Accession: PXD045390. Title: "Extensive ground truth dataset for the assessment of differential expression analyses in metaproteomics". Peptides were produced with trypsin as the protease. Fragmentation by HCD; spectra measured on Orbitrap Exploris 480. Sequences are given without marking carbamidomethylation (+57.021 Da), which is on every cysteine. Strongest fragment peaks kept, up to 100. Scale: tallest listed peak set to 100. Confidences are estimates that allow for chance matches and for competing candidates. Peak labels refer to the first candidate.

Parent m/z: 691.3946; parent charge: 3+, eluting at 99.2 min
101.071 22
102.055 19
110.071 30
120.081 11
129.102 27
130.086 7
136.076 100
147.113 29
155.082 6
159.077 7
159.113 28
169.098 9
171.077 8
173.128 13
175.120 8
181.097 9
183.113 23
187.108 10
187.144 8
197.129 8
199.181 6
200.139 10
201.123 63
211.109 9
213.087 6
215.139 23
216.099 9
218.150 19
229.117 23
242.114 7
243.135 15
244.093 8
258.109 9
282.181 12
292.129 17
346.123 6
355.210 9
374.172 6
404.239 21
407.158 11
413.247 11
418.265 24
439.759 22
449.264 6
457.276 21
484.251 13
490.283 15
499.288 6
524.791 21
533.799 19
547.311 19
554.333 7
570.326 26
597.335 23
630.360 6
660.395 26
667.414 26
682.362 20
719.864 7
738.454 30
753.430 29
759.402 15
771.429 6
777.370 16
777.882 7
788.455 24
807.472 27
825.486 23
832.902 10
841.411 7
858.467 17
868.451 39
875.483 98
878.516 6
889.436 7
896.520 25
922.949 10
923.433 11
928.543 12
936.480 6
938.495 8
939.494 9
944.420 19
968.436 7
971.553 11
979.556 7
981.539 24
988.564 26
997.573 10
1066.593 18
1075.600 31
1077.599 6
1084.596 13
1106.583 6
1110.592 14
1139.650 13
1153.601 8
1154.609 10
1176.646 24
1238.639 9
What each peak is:
- y1 +K, 147.113
- y2 +A, 218.150
- y4 +SL, 418.265
- y5 +E, 547.311
- y6 +L, 660.395
- y7 +Q, 788.455
- y8 +S, 875.483
- y9 +L, 988.564
- y10 +S, 1075.600
- y11 +T, 1176.646
- b5, 457.276
- b6 +P, 554.333
- b7 +I, 667.414
- b8 +A, 738.454
- b9 +S, 825.486
- b9²⁺, 413.247
- b10 +A, 896.520
- b11 +T, 997.573
- b11²⁺, 499.288
- b12 +S, 1084.596
- y1-H2O, 129.102
- y1-NH3, 130.086
- y2-H2O, 200.139
- y2-NH3, 201.123
- y7-NH3, 771.429
- y8-NH3, 858.467
- y9-NH3, 971.553
- b2-NH3, 169.098
- b9-H2O, 807.472
- b9-H2O²⁺, 404.239
- b10-H2O, 878.516
- b10-H2O²⁺, 439.759
- b11-H2O, 979.556
- b11-H2O²⁺, 490.283
- b12-H2O, 1066.593
- b12-H2O²⁺, 533.799
- int AS, 159.077
- int LE-CO, 215.139
- int SQ, 216.099
- int LE, 243.135
- int API, 282.181
- imm. Q, 101.071
- imm. E, 102.055
Best candidate: KGVTAPIASATSLSQLESLAK (0.99)
Chemical formula: C90H158N24O31; Theoretical neutral mass: 2071.1525 Da; Intensity explained: 53%; Precursor neutral mass: 2071.162 Da; Stretches of unproven order: K1-A5, S18-L19
Likely also present: EVYQDAEQELDGVIEHAK, 3+, precursor 691.66. Ions: b2 229.117, y3 355.210, y4 484.251, y5 597.335, y7 753.430, y8 868.451, y9 981.539, y11 1238.639